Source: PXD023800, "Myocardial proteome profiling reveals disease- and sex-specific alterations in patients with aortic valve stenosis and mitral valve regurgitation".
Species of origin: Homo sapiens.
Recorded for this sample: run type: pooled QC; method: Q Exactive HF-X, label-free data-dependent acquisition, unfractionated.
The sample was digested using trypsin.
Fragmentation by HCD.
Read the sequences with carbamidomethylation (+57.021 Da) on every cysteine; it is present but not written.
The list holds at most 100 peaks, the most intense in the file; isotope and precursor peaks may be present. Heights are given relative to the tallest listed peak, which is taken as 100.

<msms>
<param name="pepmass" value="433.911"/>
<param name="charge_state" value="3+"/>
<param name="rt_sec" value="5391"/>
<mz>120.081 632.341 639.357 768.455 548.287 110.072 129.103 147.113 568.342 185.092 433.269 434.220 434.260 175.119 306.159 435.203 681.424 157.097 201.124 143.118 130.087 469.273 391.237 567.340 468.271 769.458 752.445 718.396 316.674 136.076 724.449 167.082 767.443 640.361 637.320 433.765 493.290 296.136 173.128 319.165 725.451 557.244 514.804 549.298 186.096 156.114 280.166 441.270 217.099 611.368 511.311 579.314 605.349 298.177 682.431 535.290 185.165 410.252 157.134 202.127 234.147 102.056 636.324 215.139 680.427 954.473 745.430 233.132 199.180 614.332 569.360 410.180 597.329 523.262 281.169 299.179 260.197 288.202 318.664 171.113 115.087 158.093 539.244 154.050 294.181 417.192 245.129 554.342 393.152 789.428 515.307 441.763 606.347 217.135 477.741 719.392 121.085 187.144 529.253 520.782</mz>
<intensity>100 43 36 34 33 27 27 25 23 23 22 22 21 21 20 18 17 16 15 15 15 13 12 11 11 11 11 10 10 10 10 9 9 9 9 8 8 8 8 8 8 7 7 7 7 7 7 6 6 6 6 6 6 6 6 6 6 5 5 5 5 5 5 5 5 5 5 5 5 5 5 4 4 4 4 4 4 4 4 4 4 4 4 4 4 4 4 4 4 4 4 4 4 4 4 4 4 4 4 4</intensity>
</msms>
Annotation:
  175.119 y_1+
  306.159 y_2+
  548.287 y_4+
  718.396 y_6+
  789.428 y_7+
  410.252 b_4+
  639.357 b_7+
  752.445 b_8+
  158.093 y_1-NH3+
  417.192 y_3-H2O+
  493.290 b_5-H2O+
  724.449 a_8+
  102.056 E immonium
  640.361 b_7+ M+1
  725.451 a_8+ M+1
Likeliest peptide: RPGVTAGILEMR (99%)
Theoretical neutral mass: 1298.7129 Da
Explained intensity: 18%
Source protein: Transforming acidic coiled-coil-containing protein 2 (TACC2, O95359)
Species: Homo sapiens
Observed mass: 1298.711 Da
Residues whose order the peaks leave open: R1-V4, L9-E10